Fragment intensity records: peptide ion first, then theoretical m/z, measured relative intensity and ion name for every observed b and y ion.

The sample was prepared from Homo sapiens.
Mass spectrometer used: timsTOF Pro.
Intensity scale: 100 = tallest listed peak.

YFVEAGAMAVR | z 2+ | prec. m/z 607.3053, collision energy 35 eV
m/z:311.139 | height:23 | ion:b(2)
m/z:410.207 | height:30 | ion:b(3)
m/z:539.250 | height:39 | ion:b(4)
m/z:547.302 | height:14 | ion:y(5)
m/z:604.324 | height:34 | ion:y(6)
m/z:675.361 | height:97 | ion:y(7)
m/z:804.403 | height:100 | ion:y(8)
m/z:903.472 | height:80 | ion:y(9)
m/z:1050.540 | height:19 | ion:y(10)

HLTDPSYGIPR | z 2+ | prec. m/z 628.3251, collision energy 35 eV
m/z:352.198 | height:84 | ion:b(3)
m/z:442.277 | height:96 | ion:y(4)
m/z:467.225 | height:91 | ion:b(4)
m/z:564.278 | height:43 | ion:b(5)
m/z:605.341 | height:92 | ion:y(5)
m/z:692.373 | height:74 | ion:y(6)
m/z:789.425 | height:100 | ion:y(7)
m/z:904.452 | height:8 | ion:y(8)
m/z:984.479 | height:76 | ion:b(9)
m/z:1005.500 | height:64 | ion:y(9)
m/z:1081.531 | height:54 | ion:b(10)
m/z:1118.584 | height:48 | ion:y(10)

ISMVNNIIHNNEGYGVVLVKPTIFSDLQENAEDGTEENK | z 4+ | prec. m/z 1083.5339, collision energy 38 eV
m/z:519.241 | height:33 | ion:y(4)
m/z:682.284 | height:79 | ion:y(12) 2+
m/z:792.337 | height:20 | ion:y(7)
m/z:796.340 | height:49 | ion:y(14) 2+
m/z:800.383 | height:100 | ion:b(14) 2+
m/z:878.428 | height:45 | ion:b(16) 2+
m/z:921.380 | height:42 | ion:y(8)
m/z:984.504 | height:49 | ion:b(18) 2+
m/z:992.417 | height:28 | ion:y(9)
m/z:1098.086 | height:55 | ion:b(20) 2+
m/z:1106.460 | height:40 | ion:y(10)
m/z:1235.502 | height:24 | ion:y(11)
m/z:1484.784 | height:50 | ion:b(27) 2+

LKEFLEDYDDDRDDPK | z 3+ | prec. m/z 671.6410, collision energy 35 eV
m/z:244.166 | height:100 | ion:y(2)
m/z:371.229 | height:58 | ion:b(3)
m/z:630.321 | height:31 | ion:y(5)
m/z:631.381 | height:43 | ion:b(5)
m/z:875.451 | height:51 | ion:b(7)
m/z:885.379 | height:50 | ion:b(14) 2+
m/z:886.368 | height:84 | ion:y(14) 2+
m/z:950.416 | height:50 | ion:y(15) 2+
m/z:1138.465 | height:29 | ion:y(9)
m/z:1153.541 | height:38 | ion:b(9)

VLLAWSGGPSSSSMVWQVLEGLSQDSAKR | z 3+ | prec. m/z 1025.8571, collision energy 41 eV
m/z:326.244 | height:52 | ion:b(3)
m/z:397.281 | height:40 | ion:b(4)
m/z:481.257 | height:27 | ion:y(9) 2+
m/z:576.310 | height:13 | ion:y(5)
m/z:583.360 | height:39 | ion:b(5)
m/z:670.392 | height:68 | ion:b(6)
m/z:808.923 | height:100 | ion:y(14) 2+
m/z:881.488 | height:25 | ion:b(9)
m/z:1090.549 | height:26 | ion:y(10)
m/z:1146.568 | height:54 | ion:y(21) 2+
m/z:1175.079 | height:40 | ion:y(22) 2+
m/z:1203.589 | height:33 | ion:y(23) 2+
m/z:1247.106 | height:32 | ion:y(24) 2+
m/z:1302.701 | height:15 | ion:y(12)
m/z:1340.145 | height:48 | ion:y(25) 2+
m/z:1375.664 | height:39 | ion:y(26) 2+
m/z:1645.804 | height:17 | ion:b(16)

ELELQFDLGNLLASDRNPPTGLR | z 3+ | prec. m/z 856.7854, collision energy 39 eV
m/z:243.134 | height:35 | ion:b(2)
m/z:372.177 | height:63 | ion:b(3)
m/z:455.764 | height:17 | ion:y(8) 2+
m/z:485.261 | height:39 | ion:b(4)
m/z:513.278 | height:48 | ion:y(9) 2+
m/z:543.325 | height:11 | ion:y(5)
m/z:556.794 | height:55 | ion:y(10) 2+
m/z:592.313 | height:36 | ion:y(11) 2+
m/z:613.319 | height:40 | ion:b(5)
m/z:640.378 | height:6 | ion:y(6)
m/z:648.855 | height:35 | ion:y(12) 2+
m/z:760.388 | height:13 | ion:b(6)
m/z:762.418 | height:46 | ion:y(14) 2+
m/z:790.929 | height:61 | ion:y(15) 2+
m/z:847.471 | height:46 | ion:y(16) 2+
m/z:875.415 | height:38 | ion:b(7)
m/z:904.984 | height:43 | ion:y(17) 2+
m/z:910.522 | height:11 | ion:y(8)
m/z:978.518 | height:74 | ion:y(18) 2+
m/z:988.499 | height:23 | ion:b(8)
m/z:1025.549 | height:38 | ion:y(9)
m/z:1042.548 | height:100 | ion:y(19) 2+
m/z:1099.090 | height:68 | ion:y(20) 2+
m/z:1163.611 | height:15 | ion:y(21) 2+

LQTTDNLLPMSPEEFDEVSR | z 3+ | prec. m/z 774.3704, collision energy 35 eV
m/z:262.151 | height:61 | ion:y(2)
m/z:343.198 | height:44 | ion:b(3)
m/z:361.219 | height:31 | ion:y(3)
m/z:490.262 | height:37 | ion:y(4)
m/z:554.251 | height:100 | ion:y(9) 2+
m/z:597.767 | height:48 | ion:y(10) 2+
m/z:605.289 | height:31 | ion:y(5)
m/z:673.315 | height:48 | ion:b(6)
m/z:711.814 | height:12 | ion:y(12) 2+
m/z:752.357 | height:36 | ion:y(6)
m/z:768.356 | height:42 | ion:y(13) 2+
m/z:786.399 | height:15 | ion:b(7)
m/z:881.400 | height:27 | ion:y(7)
m/z:899.483 | height:9 | ion:b(8)
m/z:1010.443 | height:6 | ion:y(8)
m/z:1107.495 | height:44 | ion:y(9)
m/z:1127.577 | height:19 | ion:b(10)
m/z:1194.527 | height:25 | ion:y(10)
m/z:1422.621 | height:12 | ion:y(12)

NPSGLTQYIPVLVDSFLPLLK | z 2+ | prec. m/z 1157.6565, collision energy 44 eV
m/z:260.197 | height:20 | ion:y(2)
m/z:299.135 | height:42 | ion:b(3)
m/z:356.156 | height:45 | ion:b(4)
m/z:469.241 | height:72 | ion:b(5)
m/z:470.334 | height:91 | ion:y(4)
m/z:570.288 | height:3 | ion:b(6)
m/z:583.418 | height:27 | ion:y(5)
m/z:698.347 | height:69 | ion:b(7)
m/z:730.486 | height:20 | ion:y(6)
m/z:817.518 | height:38 | ion:y(7)
m/z:861.410 | height:63 | ion:b(8)
m/z:932.545 | height:19 | ion:y(8)
m/z:974.494 | height:100 | ion:b(9)
m/z:1031.614 | height:8 | ion:y(9)
m/z:1144.698 | height:23 | ion:y(10)
m/z:1170.615 | height:29 | ion:b(11)
m/z:1283.699 | height:19 | ion:b(12)
m/z:1340.819 | height:38 | ion:y(12)
m/z:1382.768 | height:9 | ion:b(13)
m/z:1453.903 | height:21 | ion:y(13)